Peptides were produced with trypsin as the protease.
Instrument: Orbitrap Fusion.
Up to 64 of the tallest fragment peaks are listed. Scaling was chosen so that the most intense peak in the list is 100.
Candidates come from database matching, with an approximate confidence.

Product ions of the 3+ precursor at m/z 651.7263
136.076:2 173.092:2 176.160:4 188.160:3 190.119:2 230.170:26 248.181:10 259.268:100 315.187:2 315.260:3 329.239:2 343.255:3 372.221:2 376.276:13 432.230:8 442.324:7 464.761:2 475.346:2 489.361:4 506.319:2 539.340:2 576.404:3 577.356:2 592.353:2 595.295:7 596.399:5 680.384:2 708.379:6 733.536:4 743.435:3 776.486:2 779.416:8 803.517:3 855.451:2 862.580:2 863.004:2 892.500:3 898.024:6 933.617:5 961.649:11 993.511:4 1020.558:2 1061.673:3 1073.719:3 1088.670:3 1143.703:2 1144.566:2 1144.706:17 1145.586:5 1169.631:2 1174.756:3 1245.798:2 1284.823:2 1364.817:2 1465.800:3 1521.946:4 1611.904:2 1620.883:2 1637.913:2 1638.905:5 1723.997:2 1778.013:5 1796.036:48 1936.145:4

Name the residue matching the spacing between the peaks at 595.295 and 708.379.
The residue mass of leucine or isoleucine (L/I) is 113.084, which matches the gap of 113.084.

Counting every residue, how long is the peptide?
Length: 11 residues.

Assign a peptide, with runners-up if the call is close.
1. [+229.1629]-SDYIALQAEK[+229.1629]K[+229.1629] (99%)

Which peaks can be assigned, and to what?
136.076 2 Imm-Y
173.092 2 ?
176.160 4 ?
188.160 3 ?
190.119 2 ?
230.170 26 cleaved tag
248.181 10 ?
259.268 100 ?
315.187 2 ?
315.260 3 ?
329.239 2 ?
343.255 3 ?
372.221 2 ?
376.276 13 y1
432.230 8 b2
442.324 7 ?
464.761 2 ?
475.346 2 ?
489.361 4 ?
506.319 2 ?
539.340 2 ?
576.404 3 ?
577.356 2 ?
592.353 2 ?
595.295 7 b3
596.399 5 ?
680.384 2 a4
708.379 6 b4
733.536 4 y2
743.435 3 ?
776.486 2 ?
779.416 8 b5
803.517 3 ?
855.451 2 ?
862.580 2 y3
863.004 2 ?
892.500 3 b6
898.024 6 ?
933.617 5 y4
961.649 11 ?
993.511 4 ?
1020.558 2 b7
1061.673 3 y5
1073.719 3 ?
1088.670 3 ?
1143.703 2 ?
1144.566 2 ?
1144.706 17 ?
1145.586 5 ?
1169.631 2 ?
1174.756 3 y6
1245.798 2 y7
1284.823 2 ?
1364.817 2 ?
1465.800 3 ?
1521.946 4 y9
1611.904 2 ?
1620.883 2 ?
1637.913 2 ?
1638.905 5 ?
1723.997 2 ?
1778.013 5 ?
1796.036 48 ?
1936.145 4 ?

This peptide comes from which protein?
Spore coat protein B (cotB, P07789), residues 47 to 57.

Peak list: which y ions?
y1, y2, y3, y4, y5, y6, y7 and y9.

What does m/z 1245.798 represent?
Ion y7 is the peak at m/z 1245.798: the last 7 residues (ALQAEKK), charge 1+.

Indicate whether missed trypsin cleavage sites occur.
1 left uncut: after K10.